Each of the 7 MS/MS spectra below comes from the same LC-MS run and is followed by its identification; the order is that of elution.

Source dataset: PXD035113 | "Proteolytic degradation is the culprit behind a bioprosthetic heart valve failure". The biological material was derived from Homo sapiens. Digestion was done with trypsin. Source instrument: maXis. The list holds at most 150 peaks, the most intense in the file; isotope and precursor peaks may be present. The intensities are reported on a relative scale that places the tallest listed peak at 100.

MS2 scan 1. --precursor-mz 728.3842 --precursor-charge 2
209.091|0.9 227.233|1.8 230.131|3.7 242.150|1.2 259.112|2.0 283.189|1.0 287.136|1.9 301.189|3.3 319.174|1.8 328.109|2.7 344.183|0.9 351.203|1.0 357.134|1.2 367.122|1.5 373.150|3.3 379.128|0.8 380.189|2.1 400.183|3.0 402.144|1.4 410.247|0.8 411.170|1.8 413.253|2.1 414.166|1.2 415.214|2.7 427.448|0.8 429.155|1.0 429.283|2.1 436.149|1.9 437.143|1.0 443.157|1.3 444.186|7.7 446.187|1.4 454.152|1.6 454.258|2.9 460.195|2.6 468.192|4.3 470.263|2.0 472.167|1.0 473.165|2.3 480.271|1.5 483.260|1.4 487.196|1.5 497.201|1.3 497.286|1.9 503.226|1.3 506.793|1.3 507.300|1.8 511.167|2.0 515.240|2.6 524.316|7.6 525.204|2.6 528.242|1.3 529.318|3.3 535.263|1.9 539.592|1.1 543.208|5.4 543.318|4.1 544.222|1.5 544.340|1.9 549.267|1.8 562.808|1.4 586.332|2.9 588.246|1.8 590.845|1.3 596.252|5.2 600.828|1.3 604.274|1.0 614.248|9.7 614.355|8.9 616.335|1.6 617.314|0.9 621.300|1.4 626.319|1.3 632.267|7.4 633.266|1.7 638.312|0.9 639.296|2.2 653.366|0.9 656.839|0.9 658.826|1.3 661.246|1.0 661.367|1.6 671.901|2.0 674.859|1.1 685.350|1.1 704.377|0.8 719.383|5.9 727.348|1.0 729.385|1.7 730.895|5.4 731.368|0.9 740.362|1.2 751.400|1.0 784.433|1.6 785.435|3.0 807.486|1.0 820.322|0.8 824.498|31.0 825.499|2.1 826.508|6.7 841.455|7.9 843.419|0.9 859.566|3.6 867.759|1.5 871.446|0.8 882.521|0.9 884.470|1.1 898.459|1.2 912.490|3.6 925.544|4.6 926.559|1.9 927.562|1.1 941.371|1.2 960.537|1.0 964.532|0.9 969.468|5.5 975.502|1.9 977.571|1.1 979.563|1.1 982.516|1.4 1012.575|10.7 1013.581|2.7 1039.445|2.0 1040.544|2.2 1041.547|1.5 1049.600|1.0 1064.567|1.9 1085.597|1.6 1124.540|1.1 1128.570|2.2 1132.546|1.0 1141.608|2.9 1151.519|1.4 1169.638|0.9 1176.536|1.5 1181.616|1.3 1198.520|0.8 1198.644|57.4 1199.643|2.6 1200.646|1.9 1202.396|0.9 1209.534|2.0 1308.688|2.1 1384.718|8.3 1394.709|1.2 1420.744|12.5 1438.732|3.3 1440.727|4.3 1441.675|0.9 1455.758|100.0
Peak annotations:
301.189 → y3 +PGK
429.283 → y4 +K
543.318 → y5 +N
614.355 → y6 +A
824.498 → y8 +PL
925.544 → y9 +T
1012.575 → y10 +S
506.793 → y10++
1141.608 → y11 +E
1198.644 → y12 +G
1384.718 → y13 +W
444.186 → b4
632.267 → b6 +ST
562.808 → y11-NH3++
1181.616 → y12-NH3
614.248 → b6-H2O
230.131 → a2
604.274 → a6
719.383 → prec-H2O++
1455.758 → prec
373.150 → int. WGE
524.316 → int. PLANK
633.266 → b6 isotope
825.499 → y8 isotope
1013.581 → y10 isotope
1199.643 → y12 isotope
1200.646 → y12 2nd isotope
Best candidate: AWGESTPLANKPGK
Chance of being right: 99%
PTMs: none

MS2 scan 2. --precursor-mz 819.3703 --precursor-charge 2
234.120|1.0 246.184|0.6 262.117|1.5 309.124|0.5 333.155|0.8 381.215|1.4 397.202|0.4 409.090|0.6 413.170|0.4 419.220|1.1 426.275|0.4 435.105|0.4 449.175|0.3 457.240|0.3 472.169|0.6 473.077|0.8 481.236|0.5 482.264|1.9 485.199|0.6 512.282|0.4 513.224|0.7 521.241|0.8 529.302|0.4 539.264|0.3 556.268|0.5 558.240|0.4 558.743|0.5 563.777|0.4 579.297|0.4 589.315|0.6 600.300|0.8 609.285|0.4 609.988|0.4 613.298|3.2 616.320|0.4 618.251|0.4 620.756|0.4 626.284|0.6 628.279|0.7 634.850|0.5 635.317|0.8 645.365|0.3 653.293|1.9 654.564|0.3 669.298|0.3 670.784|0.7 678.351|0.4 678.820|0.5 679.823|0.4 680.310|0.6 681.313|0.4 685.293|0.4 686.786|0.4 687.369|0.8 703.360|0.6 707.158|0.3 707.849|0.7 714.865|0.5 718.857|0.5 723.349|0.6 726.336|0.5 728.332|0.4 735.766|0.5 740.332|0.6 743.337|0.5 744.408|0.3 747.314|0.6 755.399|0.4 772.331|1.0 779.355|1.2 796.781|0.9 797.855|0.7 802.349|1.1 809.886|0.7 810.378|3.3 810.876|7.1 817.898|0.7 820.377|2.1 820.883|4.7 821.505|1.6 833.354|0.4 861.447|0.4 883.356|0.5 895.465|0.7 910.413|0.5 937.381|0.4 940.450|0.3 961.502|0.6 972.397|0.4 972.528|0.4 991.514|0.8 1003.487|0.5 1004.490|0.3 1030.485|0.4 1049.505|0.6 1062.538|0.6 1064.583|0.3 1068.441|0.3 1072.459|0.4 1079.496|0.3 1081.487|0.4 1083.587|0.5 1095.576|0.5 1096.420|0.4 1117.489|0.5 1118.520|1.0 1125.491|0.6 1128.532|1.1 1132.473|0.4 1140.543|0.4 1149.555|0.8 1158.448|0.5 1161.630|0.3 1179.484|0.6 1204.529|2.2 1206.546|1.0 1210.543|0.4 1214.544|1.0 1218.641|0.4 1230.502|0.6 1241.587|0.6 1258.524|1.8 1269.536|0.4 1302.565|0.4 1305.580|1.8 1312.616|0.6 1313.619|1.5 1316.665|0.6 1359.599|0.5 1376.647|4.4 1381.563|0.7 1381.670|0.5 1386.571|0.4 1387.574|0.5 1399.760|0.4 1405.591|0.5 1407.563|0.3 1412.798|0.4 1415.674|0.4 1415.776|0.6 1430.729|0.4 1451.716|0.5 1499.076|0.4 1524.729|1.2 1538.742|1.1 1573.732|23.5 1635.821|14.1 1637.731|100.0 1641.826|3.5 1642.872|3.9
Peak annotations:
381.215 → y3 +FSK
482.264 → y4 +T
613.298 → y5 +M
728.332 → y6 +D
1117.489 → y9 +NKM[Oxidation]
1204.529 → y10 +S
1305.580 → y11 +T
653.293 → y11++
262.117 → b2 +NF
333.155 → b3 +A
521.241 → b5 +TS
910.413 → b8 +NKM[Oxidation]
513.224 → b9++ +D
1241.587 → y11-CH4SO
1312.616 → y12-CH4SO
1359.599 → y12-NH3
680.310 → y12-NH3++
618.251 → b6-NH3
620.756 → b11-NH3++
1386.571 → b12-H2O
1387.574 → b12-NH3
234.120 → a2
810.378 → prec-H2O++
1637.731 → prec
Best candidate: NFATSNKM[Oxidation]DMTFSK
Chance of being right: 85%
PTMs: oxidation on M8

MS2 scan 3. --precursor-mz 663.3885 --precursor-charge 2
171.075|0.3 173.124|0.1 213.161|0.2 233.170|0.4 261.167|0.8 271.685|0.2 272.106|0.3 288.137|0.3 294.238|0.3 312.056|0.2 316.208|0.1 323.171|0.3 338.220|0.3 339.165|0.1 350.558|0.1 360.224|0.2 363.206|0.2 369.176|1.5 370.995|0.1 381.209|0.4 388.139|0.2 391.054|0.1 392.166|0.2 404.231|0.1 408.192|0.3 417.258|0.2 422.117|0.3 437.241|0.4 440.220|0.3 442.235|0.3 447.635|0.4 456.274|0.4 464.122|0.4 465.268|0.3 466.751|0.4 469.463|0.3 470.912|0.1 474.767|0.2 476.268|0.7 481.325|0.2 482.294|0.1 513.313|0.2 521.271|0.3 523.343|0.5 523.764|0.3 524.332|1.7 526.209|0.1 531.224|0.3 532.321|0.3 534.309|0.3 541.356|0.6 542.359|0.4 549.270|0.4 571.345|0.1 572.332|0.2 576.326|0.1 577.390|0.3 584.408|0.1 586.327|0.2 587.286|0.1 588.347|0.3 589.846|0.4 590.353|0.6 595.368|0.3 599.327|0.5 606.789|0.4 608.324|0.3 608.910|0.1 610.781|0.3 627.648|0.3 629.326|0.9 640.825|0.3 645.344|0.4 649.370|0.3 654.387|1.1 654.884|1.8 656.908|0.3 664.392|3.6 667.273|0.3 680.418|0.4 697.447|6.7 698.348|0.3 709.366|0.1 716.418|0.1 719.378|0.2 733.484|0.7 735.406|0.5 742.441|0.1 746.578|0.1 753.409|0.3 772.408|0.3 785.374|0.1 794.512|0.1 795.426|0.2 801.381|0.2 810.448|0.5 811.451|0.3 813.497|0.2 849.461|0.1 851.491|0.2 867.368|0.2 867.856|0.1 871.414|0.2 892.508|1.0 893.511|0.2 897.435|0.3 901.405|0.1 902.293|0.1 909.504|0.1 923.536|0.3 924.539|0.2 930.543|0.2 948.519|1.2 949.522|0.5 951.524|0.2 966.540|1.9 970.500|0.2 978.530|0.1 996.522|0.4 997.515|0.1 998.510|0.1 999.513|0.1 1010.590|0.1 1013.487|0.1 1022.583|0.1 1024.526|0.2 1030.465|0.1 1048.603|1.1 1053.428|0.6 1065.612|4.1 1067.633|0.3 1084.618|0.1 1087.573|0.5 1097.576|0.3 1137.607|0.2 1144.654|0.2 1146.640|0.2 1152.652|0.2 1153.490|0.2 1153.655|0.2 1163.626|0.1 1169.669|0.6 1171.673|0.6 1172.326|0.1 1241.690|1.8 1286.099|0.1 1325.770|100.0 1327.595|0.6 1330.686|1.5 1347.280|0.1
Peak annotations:
541.356 → y4
697.447 → y6 +GV
966.540 → y9 +GPD
1065.612 → y10 +V
589.846 → y11++ +L
360.224 → b3 +FLV
629.326 → b6 +GPD
576.326 → b11++
523.343 → y4-H2O
524.332 → y4-NH3
680.418 → y6-NH3
892.508 → y8-NH3
948.519 → y9-H2O
474.767 → y9-H2O++
1048.603 → y10-NH3
654.387 → prec-H2O++
654.884 → prec-NH3++
1325.770 → prec
542.359 → y4 isotope
893.511 → y8-NH3 isotope
949.522 → y9-H2O isotope
Best candidate: FLVGPDGVPLRR
Chance of being right: 90%
PTMs: none

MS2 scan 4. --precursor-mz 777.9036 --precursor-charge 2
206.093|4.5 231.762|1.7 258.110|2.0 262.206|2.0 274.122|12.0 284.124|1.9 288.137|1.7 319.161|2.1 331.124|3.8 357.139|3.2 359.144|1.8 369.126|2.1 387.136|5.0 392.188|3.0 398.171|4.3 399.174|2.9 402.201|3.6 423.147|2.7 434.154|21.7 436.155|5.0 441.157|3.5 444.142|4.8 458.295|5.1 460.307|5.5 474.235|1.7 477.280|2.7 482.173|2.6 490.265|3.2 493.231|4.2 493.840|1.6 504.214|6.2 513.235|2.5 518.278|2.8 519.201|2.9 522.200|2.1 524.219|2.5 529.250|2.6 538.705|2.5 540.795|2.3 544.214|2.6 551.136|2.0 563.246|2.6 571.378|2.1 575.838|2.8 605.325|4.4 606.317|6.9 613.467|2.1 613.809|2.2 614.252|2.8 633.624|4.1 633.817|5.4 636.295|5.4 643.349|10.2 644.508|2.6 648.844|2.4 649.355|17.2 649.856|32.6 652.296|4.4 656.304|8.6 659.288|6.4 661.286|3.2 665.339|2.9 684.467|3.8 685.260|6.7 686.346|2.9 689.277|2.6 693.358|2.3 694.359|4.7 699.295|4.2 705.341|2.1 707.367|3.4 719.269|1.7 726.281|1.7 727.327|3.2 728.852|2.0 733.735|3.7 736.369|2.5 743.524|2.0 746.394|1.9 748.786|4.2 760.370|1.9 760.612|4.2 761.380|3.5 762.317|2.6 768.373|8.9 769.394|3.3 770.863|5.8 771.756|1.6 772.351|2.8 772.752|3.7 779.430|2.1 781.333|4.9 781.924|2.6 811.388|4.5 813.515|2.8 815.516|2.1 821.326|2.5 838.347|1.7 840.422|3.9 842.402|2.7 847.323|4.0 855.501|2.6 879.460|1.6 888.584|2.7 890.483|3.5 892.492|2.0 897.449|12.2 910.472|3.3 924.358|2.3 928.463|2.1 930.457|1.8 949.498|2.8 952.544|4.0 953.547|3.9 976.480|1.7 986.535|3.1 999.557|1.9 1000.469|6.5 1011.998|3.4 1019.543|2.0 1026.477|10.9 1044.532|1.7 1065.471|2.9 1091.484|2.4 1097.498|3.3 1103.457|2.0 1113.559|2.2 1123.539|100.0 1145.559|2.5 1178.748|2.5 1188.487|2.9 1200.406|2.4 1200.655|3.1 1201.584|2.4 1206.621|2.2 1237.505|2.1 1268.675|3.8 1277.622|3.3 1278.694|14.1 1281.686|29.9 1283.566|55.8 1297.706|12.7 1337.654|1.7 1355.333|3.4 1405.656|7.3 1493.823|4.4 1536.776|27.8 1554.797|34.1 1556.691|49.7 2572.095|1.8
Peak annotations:
458.295 → y4
571.378 → y5 +L
684.467 → y6 +I
813.515 → y7 +E
1200.655 → y11
1297.706 → y12 +P
649.355 → y12++
258.110 → b2 +QE
1097.498 → b10
1277.622 → b12-H2O
769.394 → prec-NH3++
1554.797 → prec
Best candidate: QEPGENSEILPTLK
Chance of being right: 90%
PTMs: none
Looks chimeric with: C[Carbamidomethyl]LC[Carbamidomethyl]PEGFSLSSSGR/2 at m/z 778.84, with b2 274.122, b3 434.154, y7 693.358, y8 840.422, y9 897.449, y11 1123.539, y12 1283.566

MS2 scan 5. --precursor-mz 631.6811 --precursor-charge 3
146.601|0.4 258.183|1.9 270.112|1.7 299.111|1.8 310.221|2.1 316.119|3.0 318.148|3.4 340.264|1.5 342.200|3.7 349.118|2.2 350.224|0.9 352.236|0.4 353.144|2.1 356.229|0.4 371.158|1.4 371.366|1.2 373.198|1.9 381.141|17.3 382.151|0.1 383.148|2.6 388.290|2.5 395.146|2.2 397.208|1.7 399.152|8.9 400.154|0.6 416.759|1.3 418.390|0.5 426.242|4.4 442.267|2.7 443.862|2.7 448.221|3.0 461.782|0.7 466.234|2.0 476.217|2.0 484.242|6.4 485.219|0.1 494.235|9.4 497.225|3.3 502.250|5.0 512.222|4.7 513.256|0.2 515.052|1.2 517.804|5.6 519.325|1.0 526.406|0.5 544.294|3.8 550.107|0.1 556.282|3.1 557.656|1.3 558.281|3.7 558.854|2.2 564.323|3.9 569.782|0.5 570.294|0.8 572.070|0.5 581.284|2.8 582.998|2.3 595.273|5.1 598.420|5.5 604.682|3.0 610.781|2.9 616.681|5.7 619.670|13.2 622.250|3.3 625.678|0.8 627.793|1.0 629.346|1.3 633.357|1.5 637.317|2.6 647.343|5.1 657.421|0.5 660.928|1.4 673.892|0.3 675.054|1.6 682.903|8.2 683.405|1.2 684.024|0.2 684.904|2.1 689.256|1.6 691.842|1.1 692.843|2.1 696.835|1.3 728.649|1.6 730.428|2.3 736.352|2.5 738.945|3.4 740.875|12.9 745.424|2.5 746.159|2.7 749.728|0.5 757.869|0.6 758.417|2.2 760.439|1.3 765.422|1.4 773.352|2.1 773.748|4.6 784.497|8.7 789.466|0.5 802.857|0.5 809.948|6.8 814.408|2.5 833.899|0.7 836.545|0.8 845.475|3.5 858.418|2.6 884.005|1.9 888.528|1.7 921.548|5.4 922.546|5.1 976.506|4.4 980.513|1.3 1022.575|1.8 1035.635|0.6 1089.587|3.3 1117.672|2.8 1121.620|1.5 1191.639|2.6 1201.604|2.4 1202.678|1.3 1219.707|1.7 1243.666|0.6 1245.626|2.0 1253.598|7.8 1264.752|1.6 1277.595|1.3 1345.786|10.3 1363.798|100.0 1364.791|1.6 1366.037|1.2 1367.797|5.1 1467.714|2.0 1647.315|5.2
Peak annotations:
388.290 → y3 +IKK
598.420 → y5 +PI
784.497 → y7 +GE
921.548 → y8 +H
1363.798 → y12
738.945 → y13++ +I
789.466 → y14++ +T
316.119 → b3 +EGE
696.835 → b13++
258.183 → y2-NH3
558.854 → y10-NH3++
1345.786 → y12-H2O
673.892 → y12-NH3++
730.428 → y13-NH3++
845.475 → y15-NH3++
399.152 → b4-H2O
1277.595 → b12-H2O
625.678 → prec-H2O+++
342.200 → int. EVI
397.208 → int. GEPI
400.154 → b4-H2O isotope
922.546 → y8 isotope
1364.791 → y12 isotope
Best candidate: EGETITEVIHGEPIIKK
Chance of being right: 99%
PTMs: none

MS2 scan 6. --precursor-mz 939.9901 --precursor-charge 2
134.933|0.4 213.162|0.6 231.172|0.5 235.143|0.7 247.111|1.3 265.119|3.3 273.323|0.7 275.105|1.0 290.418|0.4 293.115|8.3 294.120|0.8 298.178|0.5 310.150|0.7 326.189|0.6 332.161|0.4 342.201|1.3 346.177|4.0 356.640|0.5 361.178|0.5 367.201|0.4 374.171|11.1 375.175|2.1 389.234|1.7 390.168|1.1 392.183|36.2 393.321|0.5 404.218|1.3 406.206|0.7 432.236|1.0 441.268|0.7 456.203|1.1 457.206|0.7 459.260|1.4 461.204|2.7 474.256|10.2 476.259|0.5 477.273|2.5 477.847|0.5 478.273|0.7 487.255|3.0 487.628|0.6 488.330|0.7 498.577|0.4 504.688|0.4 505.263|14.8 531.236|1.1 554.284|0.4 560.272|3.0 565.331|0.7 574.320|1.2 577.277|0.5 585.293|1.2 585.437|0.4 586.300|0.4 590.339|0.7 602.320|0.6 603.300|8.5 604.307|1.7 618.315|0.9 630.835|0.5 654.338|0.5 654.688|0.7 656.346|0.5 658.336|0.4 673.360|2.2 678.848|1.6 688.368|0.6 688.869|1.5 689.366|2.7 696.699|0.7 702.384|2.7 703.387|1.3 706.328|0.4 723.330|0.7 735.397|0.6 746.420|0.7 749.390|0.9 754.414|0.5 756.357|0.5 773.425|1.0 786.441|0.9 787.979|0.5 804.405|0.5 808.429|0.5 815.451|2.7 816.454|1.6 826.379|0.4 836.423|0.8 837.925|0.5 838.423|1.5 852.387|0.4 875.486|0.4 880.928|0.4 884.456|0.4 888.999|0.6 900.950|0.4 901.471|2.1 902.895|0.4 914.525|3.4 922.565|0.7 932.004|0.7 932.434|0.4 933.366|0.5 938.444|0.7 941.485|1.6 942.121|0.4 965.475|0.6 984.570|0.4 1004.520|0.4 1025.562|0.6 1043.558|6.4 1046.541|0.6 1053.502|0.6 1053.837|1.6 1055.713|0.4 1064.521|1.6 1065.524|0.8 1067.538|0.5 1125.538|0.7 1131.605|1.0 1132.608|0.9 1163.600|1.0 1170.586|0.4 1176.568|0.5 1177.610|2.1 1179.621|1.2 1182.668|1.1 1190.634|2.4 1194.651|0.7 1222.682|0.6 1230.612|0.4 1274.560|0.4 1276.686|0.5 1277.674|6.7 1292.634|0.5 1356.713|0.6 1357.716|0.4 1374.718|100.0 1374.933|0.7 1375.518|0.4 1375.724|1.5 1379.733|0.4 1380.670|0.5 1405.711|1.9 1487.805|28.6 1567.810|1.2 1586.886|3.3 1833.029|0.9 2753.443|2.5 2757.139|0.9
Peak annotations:
474.256 → y4
603.300 → y5 +E
815.451 → y7 +IV
914.525 → y8 +V
1043.558 → y9 +E
1190.634 → y10 +F
1277.674 → y11 +S
1374.718 → y12 +P
1487.805 → y13 +L
1586.886 → y14 +V
875.486 → y15++ +Y
293.115 → b2 +EY
392.183 → b3 +V
505.263 → b4 +L
602.320 → b5 +P
836.423 → b7 +SF
965.475 → b8 +E
1064.521 → b9 +V
1177.610 → b10 +I
1276.686 → b11 +V
1405.711 → b12 +E
585.293 → y5-H2O
1025.562 → y9-H2O
630.835 → y11-NH3++
1356.713 → y12-H2O
678.848 → y12-H2O++
735.397 → y13-H2O++
275.105 → b2-H2O
374.171 → b3-H2O
487.255 → b4-H2O
1046.541 → b9-H2O
265.119 → a2
477.273 → a4
808.429 → a7
213.162 → int. VL
298.178 → int. LPS
332.161 → int. PSF
342.201 → int. EVI
461.204 → int. PSFE
560.272 → int. PSFEV
673.360 → int. PSFEVI
294.120 → b2 isotope
375.175 → b3-H2O isotope
478.273 → a4 isotope
586.300 → y5-H2O isotope
604.307 → y5 isotope
816.454 → y7 isotope
1065.524 → b9 isotope
1357.716 → y12-H2O isotope
1375.724 → y12 isotope
Best candidate: EYVLPSFEVIVEPTEK
Chance of being right: 99%
PTMs: none

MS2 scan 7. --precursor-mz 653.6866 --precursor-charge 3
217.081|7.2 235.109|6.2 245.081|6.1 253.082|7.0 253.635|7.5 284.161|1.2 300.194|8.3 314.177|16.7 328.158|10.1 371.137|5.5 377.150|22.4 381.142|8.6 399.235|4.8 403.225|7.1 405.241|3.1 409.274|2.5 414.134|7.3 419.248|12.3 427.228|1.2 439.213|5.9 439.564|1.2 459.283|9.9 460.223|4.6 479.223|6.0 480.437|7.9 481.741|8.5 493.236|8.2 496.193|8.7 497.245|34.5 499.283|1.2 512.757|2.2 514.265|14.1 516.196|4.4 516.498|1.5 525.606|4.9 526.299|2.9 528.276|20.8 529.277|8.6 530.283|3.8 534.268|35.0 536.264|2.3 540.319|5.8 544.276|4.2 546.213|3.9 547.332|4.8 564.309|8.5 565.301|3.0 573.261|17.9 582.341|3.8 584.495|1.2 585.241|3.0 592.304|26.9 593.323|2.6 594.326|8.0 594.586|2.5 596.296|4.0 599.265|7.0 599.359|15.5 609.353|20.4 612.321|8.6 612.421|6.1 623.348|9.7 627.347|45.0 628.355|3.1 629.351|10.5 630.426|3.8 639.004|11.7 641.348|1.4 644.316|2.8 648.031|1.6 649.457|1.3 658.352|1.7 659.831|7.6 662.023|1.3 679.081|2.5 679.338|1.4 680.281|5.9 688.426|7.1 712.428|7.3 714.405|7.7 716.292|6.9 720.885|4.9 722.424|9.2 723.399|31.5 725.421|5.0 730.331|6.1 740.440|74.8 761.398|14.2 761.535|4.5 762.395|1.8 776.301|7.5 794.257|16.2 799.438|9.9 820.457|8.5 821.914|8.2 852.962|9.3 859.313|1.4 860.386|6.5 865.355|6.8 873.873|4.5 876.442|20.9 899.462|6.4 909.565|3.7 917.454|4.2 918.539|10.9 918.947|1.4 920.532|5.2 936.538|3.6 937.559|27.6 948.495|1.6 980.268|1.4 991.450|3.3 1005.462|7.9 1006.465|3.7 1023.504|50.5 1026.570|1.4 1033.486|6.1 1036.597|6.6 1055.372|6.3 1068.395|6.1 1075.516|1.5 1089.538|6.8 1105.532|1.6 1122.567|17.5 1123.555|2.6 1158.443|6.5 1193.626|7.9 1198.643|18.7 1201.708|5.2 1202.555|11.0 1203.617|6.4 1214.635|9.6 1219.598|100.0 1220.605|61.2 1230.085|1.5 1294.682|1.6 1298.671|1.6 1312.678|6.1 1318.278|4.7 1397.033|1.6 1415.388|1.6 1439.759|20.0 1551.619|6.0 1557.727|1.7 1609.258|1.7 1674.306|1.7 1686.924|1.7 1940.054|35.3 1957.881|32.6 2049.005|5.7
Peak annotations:
403.225 → y3 +QQK
534.268 → y4 +M
761.398 → y6 +NL
1023.504 → y8 +FD
1122.567 → y9 +V
1219.598 → y10 +P
300.194 → b3 +ISV
528.276 → b5 +NN
627.347 → b6 +V
740.440 → b7 +L
936.538 → b9 +PV
1198.643 → b11 +FD
1312.678 → b12 +N
1005.462 → y8-H2O
1105.532 → y9-NH3
821.914 → y14-NH3++
722.424 → b7-H2O
723.399 → b7-NH3
820.457 → b8-NH3
918.539 → b9-H2O
1294.682 → b12-H2O
427.228 → int. VNNV
529.277 → b5 isotope
530.283 → b5 2nd isotope
628.355 → b6 isotope
762.395 → y6 isotope
1006.465 → y8-H2O isotope
1220.605 → y10 isotope
Best candidate: ISVNNVLPVFDNLMQQK
Chance of being right: 99%
PTMs: none